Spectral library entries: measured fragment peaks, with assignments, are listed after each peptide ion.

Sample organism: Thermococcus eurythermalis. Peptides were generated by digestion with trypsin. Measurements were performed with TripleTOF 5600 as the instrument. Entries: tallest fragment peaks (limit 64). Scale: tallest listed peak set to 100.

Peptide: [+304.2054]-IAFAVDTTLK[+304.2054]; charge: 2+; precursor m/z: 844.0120
(141.100 43)
(143.097 71)
(161.108 57)
(219.201 51)
(221.189 43)
(399.208 29)
(404.282 29)
(418.290 100) b1
(451.318 69) y1
(489.337 57) b2
(524.240 32)
(608.421 29) a3
(636.402 86) b3
(707.445 43) b4
(757.485 29)
(766.476 32) y4
(806.505 57) b5
(819.370 29)
(850.568 29)
(881.555 57) y5
(922.517 32)
(980.601 29) y6
(1039.506 29)
(1198.686 43) y8
(1269.724 43) y9
(1382.766 43)
(1382.857 100)
(1383.835 29)
(1384.815 29)
(1468.775 29)
Estimated confidence: 99%